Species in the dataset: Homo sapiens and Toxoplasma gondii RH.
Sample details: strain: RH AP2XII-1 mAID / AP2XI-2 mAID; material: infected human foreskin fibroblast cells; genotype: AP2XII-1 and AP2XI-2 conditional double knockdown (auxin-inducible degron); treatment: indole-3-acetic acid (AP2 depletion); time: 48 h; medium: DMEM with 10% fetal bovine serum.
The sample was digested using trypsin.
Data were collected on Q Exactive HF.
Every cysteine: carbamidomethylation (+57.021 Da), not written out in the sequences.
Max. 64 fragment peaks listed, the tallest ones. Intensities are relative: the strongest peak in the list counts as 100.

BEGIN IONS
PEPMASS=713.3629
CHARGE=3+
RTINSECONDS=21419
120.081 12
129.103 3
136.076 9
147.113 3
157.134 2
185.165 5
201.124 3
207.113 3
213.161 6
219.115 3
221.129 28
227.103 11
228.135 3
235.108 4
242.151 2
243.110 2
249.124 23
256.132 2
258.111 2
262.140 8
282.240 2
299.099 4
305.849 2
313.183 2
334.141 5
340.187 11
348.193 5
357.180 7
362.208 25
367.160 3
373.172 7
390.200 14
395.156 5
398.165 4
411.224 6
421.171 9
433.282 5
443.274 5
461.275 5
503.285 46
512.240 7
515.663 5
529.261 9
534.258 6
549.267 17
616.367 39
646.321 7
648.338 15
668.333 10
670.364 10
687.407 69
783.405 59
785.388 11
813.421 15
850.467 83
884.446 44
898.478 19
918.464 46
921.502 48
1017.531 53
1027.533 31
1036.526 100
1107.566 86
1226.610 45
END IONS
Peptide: LNDSVLGNAFADAYAILQDK (secure, 99%)
Chemical formula: C95H148N24O32; Calculated mass: 2137.0691 Da; Explained intensity: 59%; Backbone bonds with an ion: 15 of 19; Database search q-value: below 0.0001; Protein: Uncharacterized protein (BN1205_103255, A0A0F7USK3); Residues: 232-251; Protein's organism: Toxoplasma gondii
Peaks accounted for: y9 (1036.526); y10 (1107.566); y7 (850.467); y6 (687.407); y8 (921.502); y4 (503.285); b9 (884.446); y5 (616.367); y17 2+ (898.478); b8 (813.421); y3 (390.200); imm F (120.081); ADAY internal (421.171); b5 (529.261); imm Y (136.076); y2 (262.140); y3-NH3 (373.172); LQD internal (357.180); b5-NH3 (512.240); VL internal (213.161); YAI internal (348.193); FAD internal (334.141); VL-CO internal (185.165); AY internal (235.108); b2 (228.135); y1 (147.113); y1-H2O (129.103); AY-CO internal (207.113); AF internal (219.115); LQ internal (242.151); GNA internal (243.110)
Likely co-fragmented peptide: TFLVIPELAQELHVWTDK, charge 3, m/z 713.72; its peaks: b2 (249.124); b3 (362.208); b4 (461.275); y4 (549.267); y5 (648.338); y10 (1226.610)